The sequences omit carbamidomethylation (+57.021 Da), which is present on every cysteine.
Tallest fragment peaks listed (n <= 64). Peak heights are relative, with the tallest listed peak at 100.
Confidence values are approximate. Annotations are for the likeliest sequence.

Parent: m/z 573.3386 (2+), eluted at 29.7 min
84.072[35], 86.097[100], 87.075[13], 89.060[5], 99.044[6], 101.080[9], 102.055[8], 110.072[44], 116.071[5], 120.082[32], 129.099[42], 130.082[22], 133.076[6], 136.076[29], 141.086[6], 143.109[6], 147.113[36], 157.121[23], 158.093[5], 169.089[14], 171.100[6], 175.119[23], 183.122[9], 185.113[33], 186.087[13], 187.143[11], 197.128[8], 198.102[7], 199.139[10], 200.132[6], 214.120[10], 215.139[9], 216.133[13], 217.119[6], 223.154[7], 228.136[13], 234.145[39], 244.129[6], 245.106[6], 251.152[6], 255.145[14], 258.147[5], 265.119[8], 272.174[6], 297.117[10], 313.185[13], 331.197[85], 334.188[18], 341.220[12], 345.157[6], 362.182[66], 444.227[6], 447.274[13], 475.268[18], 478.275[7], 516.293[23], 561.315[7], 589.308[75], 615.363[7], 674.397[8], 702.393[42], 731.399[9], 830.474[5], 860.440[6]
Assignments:
147.113: y1 +K
234.145: y2 +S
331.197: y3 +P
362.182: b3 +[-18.0106]-ELH
475.268: b4 +I
589.308: b5 +N
702.393: b6 +L
216.133: y2-18
217.119: y2-17
313.185: y3-18
197.128: a2
334.188: a3
561.315: a5
674.397: a6
223.154: internal LH-28
228.136: internal IN
251.152: internal LH
341.220: internal INL
478.275: internal LHIN
86.097: imm L/I
102.055: imm E
110.072: imm H
Best match: [-18.0106]-ELHINLIPSK
Estimated confidence: fair
Alternatives: n/a
Precursor neutral mass: 1144.663 Da

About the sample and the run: The biological source of the sample is Mus musculus. The digestion used trypsin. Mass spectrometer used: LTQ Orbitrap Velos.